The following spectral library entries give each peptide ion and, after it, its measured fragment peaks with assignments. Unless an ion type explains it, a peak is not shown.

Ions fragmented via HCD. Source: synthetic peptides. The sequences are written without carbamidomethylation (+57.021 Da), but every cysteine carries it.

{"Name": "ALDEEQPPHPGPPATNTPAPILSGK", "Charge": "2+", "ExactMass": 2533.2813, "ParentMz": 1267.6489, "ions": [[110.071,134,"H immonium"],[183.149,154,"internal PI-CO"],[204.134,123,"y2+"],[211.144,150,"internal PI"],[245.076,89,"internal DE"],[291.167,442,"y3+"],[300.154,65,"b3+"],[324.230,113,"internal PIL"],[332.172,153,"internal PPH"],[374.120,84,"internal DEE"],[379.235,95,"internal PAPI"],[404.250,498,"y4+"],[411.260,84,"internal PILS"],[429.195,80,"b4+"],[492.317,71,"internal PAPIL"],[558.242,179,"b5+"],[596.378,73,"y6-H2O+"],[614.387,999,"y6+"],[668.281,73,"b6-H2O+"],[685.418,75,"y7+"],[686.295,217,"b6+"],[759.426,71,"y16++"],[782.477,532,"y8+"],[818.943,58,"y17-H2O++"],[827.955,87,"y17++"],[883.534,76,"y9+"],[915.995,64,"y19-H2O++"],[916.497,91,"y19-NH3++"],[925.004,926,"y19++"],[960.964,84,"b19++"],[980.516,158,"y20-NH3++"],[989.470,193,"a9+"],[1017.463,626,"b9+"],[1098.601,64,"y11+"],[1118.082,96,"y22++"],[1171.537,145,"b11+"],[1258.643,134,"parent-H2O++"],[1259.145,285,"parent-NH3++"],[1363.749,196,"y14+"],[1420.769,60,"y15+"],[1500.824,60,"y16-NH3+"],[1517.833,610,"y16+"],[1651.758,74,"b16+"],[1752.832,171,"b17+"],[1920.928,174,"b19+"]]}
Estimated confidence: firm, 99%

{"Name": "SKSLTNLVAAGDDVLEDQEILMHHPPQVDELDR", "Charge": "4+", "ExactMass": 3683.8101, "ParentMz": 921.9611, "ions": [[175.119,206,"y1+"],[216.134,225,"b2+"],[532.273,122,"y4+"],[534.770,467,"y9++"],[603.299,159,"y10++"],[636.830,360,"b13++"],[671.830,126,"y11++"],[677.854,117,"b14-NH3++"],[686.359,179,"b14++"],[727.398,103,"b7-NH3+"],[734.354,129,"y18+++"],[734.682,203,"y18+++ M+1"],[737.350,179,"y12++"],[744.430,239,"b7+"],[772.045,260,"y19+++"],[793.891,270,"y13++"],[794.391,306,"y13++ M+1"],[843.501,452,"b8+"],[850.434,342,"y14++"],[914.537,288,"b9+"],[914.957,279,"y15++"],[917.462,237,"parent-H2O++++"],[917.710,393,"parent-NH3++++"],[917.957,653,"parent-NH3++++ M+1"],[924.440,250,"y24+++"],[948.125,259,"y25+++"],[948.452,563,"y25+++ M+1"],[970.458,151,"y16-NH3++"],[978.989,176,"y16++"],[981.149,202,"y26+++"],[985.585,195,"b10+"],[993.495,98,"b19++"],[1036.497,541,"y17++"],[1068.530,455,"y9+"],[1092.511,197,"y18-NH3++"],[1101.021,857,"y18++"],[1157.573,999,"y19++"],[1205.593,114,"y10+"],[1272.635,214,"b13+"],[1309.161,101,"b24++"],[1350.628,282,"y23++"],[1371.710,220,"b14+"]]}
Estimated confidence: firm, 99%

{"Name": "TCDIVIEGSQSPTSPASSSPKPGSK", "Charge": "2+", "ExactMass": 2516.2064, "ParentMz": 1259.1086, "ions": [[226.154,96,"internal PK"],[262.086,226,"b2+"],[276.065,93,"internal CD"],[328.186,74,"internal DIV"],[377.112,987,"b3+"],[388.219,768,"y4+"],[389.148,148,"internal CDI"],[462.202,339,"a4+"],[472.182,82,"b4-H2O+"],[488.220,121,"internal CDIV"],[490.197,999,"b4+"],[561.272,241,"a5+"],[571.252,248,"b5-H2O+"],[589.265,826,"b5+"],[613.367,430,"y6+"],[655.340,85,"y14-H2O++"],[674.353,83,"a6+"],[684.339,103,"b6-H2O+"],[700.403,208,"y7+"],[702.345,203,"b6+"],[787.429,146,"y8+"],[813.375,62,"b7-H2O+"],[831.395,121,"b7+"],[874.464,162,"y9+"],[888.412,62,"b8+"],[908.435,60,"y19++"],[908.934,75,"y19++ M+1"],[964.991,83,"y20++"],[975.458,86,"b9+"],[1014.510,67,"y21++"],[1015.020,151,"y21++ M+1"],[1042.555,675,"y11+"],[1071.052,83,"y22++"],[1129.576,197,"y12+"],[1190.534,129,"b11+"],[1250.118,116,"parent-H2O++"],[1250.599,202,"parent-NH3++"],[1327.685,852,"y14+"],[1414.713,452,"y15+"],[1525.753,67,"y16-NH3+"],[1542.772,99,"y16+"],[1629.813,82,"y17+"],[1630.813,131,"y17+ M+1"],[1668.816,63,"y18-H2O+"],[1669.793,56,"y18-NH3+"],[1686.831,466,"y18+"],[1798.858,72,"y19-NH3+"],[1815.869,342,"y19+"],[1817.834,73,"b18+"],[1928.945,171,"y20+"]]}
Estimated confidence: firm, 99%